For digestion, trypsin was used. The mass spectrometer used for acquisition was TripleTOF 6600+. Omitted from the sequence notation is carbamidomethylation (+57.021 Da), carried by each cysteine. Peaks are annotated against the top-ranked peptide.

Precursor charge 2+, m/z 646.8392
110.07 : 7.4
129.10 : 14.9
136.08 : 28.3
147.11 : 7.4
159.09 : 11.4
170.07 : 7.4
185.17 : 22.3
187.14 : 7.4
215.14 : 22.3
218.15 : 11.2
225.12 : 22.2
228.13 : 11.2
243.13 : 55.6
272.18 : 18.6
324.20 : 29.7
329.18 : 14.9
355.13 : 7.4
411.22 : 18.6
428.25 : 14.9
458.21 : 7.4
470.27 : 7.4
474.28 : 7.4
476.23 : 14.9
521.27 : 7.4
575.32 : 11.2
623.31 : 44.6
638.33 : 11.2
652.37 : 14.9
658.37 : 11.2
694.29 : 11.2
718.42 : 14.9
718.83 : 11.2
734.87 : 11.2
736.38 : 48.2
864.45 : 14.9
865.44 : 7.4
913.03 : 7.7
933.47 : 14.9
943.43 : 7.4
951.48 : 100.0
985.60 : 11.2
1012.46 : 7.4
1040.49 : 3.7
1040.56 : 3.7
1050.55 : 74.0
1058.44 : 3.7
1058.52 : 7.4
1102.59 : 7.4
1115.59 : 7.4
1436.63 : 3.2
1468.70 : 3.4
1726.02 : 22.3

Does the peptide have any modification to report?
None.

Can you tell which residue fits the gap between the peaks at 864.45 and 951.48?
The spacing comes out at 87.03. That corresponds to serine (S), residue mass 87.03.

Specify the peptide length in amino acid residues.
Length: 11 residues.

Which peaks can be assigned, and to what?
147.11 is y1 +K, 218.15 is y2 +A, 476.23 is y4 +EE, 623.31 is y5 +F, 736.38 is y6 +I, 864.45 is y7 +Q, 951.48 is y8 +S, 1050.55 is y9 +V, 243.13 is b2 +EL, 129.10 is y1-18, 329.18 is y3-18, 933.47 is y8-18, 225.12 is b2-18, 324.20 is b3-18, 411.22 is b4-18, 652.37 is b6-18, 1058.52 is b9-17, 215.14 is a2, 638.33 is precursor-17^2, 428.25 is LVSQ internal

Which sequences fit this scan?
ELVSQIFEEAK
Assignment confidence: 99%

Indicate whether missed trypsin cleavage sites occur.
Zero missed sites.